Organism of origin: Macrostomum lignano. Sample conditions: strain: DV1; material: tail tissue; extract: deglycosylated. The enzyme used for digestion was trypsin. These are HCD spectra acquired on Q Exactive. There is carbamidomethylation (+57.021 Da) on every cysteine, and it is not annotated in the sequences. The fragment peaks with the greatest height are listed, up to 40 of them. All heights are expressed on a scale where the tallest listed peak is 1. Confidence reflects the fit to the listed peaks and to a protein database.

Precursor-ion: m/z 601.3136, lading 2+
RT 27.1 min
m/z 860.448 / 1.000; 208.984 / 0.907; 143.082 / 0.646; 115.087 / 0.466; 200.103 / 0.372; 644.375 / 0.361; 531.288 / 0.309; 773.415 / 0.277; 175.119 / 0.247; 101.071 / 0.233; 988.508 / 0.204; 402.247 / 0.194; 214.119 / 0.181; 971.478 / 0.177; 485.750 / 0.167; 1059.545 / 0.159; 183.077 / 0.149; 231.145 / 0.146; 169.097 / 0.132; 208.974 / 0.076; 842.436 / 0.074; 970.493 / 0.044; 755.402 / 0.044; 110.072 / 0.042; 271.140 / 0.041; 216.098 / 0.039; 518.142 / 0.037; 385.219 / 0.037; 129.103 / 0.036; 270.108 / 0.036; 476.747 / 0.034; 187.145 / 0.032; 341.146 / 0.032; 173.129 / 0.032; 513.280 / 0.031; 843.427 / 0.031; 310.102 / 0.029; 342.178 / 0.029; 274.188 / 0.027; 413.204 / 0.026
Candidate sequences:
1) AAAQSELEQVR, confident
PTMs: none | Calculated monoisotopic mass: 1200.6099 Da | Error: +2.3 ppm | Share of listed intensity explained: 76% | Bond coverage: 9 of 10 | Measured neutral mass: 1200.613 Da
Matched peaks:
101.07 Imm-Q
115.09 a2
143.08 b2
175.12 y1
200.10 AQ internal
214.12 b3
216.10 QS internal
271.14 AAQ internal
274.19 y2
342.18 b4
385.22 y3-NH3
402.25 y3
485.75 y8-H2O++
513.28 y4-H2O
531.29 y4
644.38 y5
755.40 y6-H2O
773.42 y6
842.44 y7-H2O
843.43 y7-NH3
860.45 y7
970.49 y8-H2O
971.48 y8-NH3
988.51 y8
1059.55 y9